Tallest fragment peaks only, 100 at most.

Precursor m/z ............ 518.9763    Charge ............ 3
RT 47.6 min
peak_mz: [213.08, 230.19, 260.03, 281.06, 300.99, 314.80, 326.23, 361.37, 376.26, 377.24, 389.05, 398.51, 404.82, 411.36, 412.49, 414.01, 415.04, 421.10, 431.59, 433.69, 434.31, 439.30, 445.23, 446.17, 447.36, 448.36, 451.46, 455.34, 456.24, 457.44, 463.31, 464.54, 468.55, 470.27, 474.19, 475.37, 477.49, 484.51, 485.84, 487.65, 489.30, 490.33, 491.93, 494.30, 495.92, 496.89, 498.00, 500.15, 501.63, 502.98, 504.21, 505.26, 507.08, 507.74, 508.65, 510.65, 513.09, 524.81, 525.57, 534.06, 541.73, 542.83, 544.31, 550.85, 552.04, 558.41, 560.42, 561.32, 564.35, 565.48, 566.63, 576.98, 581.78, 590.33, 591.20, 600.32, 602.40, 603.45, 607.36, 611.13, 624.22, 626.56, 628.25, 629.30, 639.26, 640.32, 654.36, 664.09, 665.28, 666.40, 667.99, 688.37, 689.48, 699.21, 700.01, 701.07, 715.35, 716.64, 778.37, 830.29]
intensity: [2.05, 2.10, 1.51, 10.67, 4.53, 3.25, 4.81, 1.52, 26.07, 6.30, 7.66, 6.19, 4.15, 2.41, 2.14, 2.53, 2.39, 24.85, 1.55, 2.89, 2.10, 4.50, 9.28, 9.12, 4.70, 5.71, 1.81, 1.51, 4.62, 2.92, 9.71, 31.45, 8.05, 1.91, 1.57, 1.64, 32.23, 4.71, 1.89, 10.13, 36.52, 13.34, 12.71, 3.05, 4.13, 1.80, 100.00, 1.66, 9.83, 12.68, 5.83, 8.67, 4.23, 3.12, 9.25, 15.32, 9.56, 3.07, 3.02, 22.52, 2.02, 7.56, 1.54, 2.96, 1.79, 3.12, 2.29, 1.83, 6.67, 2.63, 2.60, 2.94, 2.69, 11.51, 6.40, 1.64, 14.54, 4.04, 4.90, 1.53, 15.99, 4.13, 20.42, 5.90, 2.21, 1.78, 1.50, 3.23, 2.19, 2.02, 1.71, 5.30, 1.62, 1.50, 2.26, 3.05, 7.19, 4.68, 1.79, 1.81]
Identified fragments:
376.26	y1 +K[TMT6plex]
489.30	y2 +I
602.40	y3 +L
464.54	y6++ +PDL
628.25	b3 +[TMT6plex]-M[Oxidation]NH
421.10	b5++ +PD
477.49	b6++ +L
534.06	b7++ +L
463.31	a2
590.33	b8++ or y8++
513.09	prec-H2O+++
490.33	y2 M+1
603.45	y3 M+1
629.30	b3 M+1
Candidate: [TMT6plex]-M[Oxidation]NHPDLLIK[TMT6plex] - 95%
Modified residues: a TMT 6/10/11-plex tag on the N-terminus, oxidation on M1 and a TMT 6/10/11-plex tag on K9
Mass error: +4.2 ppm
Explained intensity: 36%
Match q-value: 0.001
Protein: Terminal uridylyltransferase 4 (TUT4, Q5TAX3)
Protein positions: 423-431
Precursor neutral mass: 1553.907 Da
Residues whose order the peaks leave open: M1-H3, P4-D5

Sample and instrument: This sample is of Homo sapiens origin. The digest was prepared with trypsin. Measured on Orbitrap Fusion (CID). Expect fragment mass errors of up to 0.5 m/z.